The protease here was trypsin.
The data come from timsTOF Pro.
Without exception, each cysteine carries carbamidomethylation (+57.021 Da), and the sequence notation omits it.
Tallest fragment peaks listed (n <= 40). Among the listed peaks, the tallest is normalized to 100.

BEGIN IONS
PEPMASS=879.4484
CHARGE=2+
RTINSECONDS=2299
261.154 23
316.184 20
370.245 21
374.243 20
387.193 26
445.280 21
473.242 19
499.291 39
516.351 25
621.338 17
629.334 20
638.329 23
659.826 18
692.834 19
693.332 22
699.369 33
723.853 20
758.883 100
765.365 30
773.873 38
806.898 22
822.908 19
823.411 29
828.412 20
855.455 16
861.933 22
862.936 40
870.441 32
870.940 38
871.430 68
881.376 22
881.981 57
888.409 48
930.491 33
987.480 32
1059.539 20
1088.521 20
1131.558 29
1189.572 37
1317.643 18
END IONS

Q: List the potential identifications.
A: LQKEEAENLEEALNK
Certainty: firm, 99%
Could also be: none

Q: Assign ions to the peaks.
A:
- y13²⁺, 758.883
- b4, 499.291
- prec-NH3²⁺, 870.940
- y8, 930.491
- b6, 699.369
- prec-H2O²⁺, 870.441
- y14²⁺+i, 823.411
- y2, 261.154
- b12²⁺+i, 693.332
- y4, 445.280
- b3, 370.245
- b7, 828.412
- y9, 1059.539
- y3, 374.243
- b12²⁺, 692.834
- y14²⁺, 822.908

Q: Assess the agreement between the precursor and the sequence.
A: From the calculated m/z, 879.4494, an error of -1.2 ppm follows.

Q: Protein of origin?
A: Uncharacterized protein (EDS130_LOCUS22703, A0A814SYF1, Adineta ricciae), residues 518 to 532; the same sequence is also encoded elsewhere (other genes: 3).